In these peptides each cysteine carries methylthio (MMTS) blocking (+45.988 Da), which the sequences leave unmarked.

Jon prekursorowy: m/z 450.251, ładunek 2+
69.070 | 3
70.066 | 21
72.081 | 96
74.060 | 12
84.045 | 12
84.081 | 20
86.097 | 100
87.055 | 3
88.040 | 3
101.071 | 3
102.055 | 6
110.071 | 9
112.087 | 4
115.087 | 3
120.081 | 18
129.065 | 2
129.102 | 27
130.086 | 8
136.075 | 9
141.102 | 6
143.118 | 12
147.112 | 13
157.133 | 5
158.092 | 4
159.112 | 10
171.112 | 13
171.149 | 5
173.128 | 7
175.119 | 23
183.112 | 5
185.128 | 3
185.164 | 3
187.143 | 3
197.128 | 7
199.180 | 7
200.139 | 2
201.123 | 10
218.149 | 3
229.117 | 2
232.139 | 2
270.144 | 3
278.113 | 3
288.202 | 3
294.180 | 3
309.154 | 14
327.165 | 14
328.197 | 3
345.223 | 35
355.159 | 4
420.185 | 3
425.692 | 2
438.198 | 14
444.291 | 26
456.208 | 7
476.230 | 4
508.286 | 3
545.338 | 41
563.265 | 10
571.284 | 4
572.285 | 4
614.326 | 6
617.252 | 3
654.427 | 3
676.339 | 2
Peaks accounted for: 175.12 (y1+ +R) | 288.20 (y2+ +L) | 345.22 (y3+ +G) | 444.29 (y4+ +V) | 545.34 (y5+ +T) | 355.16 (b4+) | 456.21 (b5+ +T) | 158.09 (y1-NH3+) | 328.20 (y3-NH3+) | 438.20 (b5-H2O+) | 84.05 (a1+) | 327.17 (a4+) | 143.12 (int. GL-CO) | 171.11 (int. GL) | 173.13 (int. VT-CO) | 183.11 (int. VT-H2O) | 201.12 (int. VT) | 72.08 (immonium V) | 74.06 (immonium T) | 86.10 (immonium L/I) | 101.07 (immonium Q) | 112.09 (immonium R-NH3)
Likeliest peptide: [-17.0265]-QGSVTVGLR (99%)
Modified residues: cyclisation to pyroglutamate on the N-terminus
Chemical formula: C38H66N12O13

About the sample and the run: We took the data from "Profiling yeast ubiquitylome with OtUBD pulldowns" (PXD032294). Source species: Saccharomyces cerevisiae. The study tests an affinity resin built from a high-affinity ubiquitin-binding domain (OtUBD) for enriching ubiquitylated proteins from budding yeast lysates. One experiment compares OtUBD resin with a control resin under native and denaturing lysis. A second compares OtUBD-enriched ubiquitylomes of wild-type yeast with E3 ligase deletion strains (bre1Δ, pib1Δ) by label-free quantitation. Recorded for this sample: material: whole cell lysate, affinity pulldown eluate; medium: YPD; time: mid-exponential phase. Enzyme used for proteolysis: trypsin. The mass spectrometer was Q Exactive.